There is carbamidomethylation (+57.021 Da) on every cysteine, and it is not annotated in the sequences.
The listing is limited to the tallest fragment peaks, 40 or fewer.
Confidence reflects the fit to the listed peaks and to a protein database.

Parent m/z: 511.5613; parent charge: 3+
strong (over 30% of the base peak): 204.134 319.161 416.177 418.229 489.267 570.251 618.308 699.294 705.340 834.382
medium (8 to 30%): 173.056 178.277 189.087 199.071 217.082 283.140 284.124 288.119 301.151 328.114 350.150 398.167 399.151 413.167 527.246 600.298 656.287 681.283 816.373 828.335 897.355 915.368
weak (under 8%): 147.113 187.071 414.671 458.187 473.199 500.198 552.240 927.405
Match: GDKDPGEESEAVDGK
Chance of being right: 0.99
Modifications: none | Chemical formula: C61H97N17O29 | Calculated mass: 1531.6638 Da | Error: -1.1 ppm | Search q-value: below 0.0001 | Precursor neutral mass: 1531.662 Da | Order taken from the database: G1-D2, P5-G6
Matched peaks: 147.113 (y1), 173.056 (b2), 187.071 (internal GE), 189.087 (internal ES-CO), 199.071 (internal ES-H2O), 204.134 (y2), 217.082 (internal ES), 283.140 (b3-H2O), 284.124 (b3-NH3), 288.119 (internal SEA), 301.151 (b3), 319.161 (y3), 350.150 (b7 2+), 398.167 (b4-H2O), 399.151 (b4-NH3), 413.167 (internal PGEE), 414.671 (b8 2+), 416.177 (b4), 418.229 (y4), 458.187 (b9 2+), 489.267 (y5), 500.198 (internal PGEES), 552.240 (b6-H2O), 570.251 (b6), 600.298 (y6-H2O), 618.308 (y6), 681.283 (b7-H2O), 699.294 (b7), 705.340 (y7), 816.373 (y8-H2O), 828.335 (b8), 834.382 (y8), 897.355 (b9-H2O), 915.368 (b9)

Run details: Species listed for the study: Homo sapiens and Mus musculus. The sample: genotype: JMJD5 catalytically dead mutant. Digestion protease: trypsin. Mass spectrometer: Orbitrap Fusion Lumos. Fragmentation method: HCD.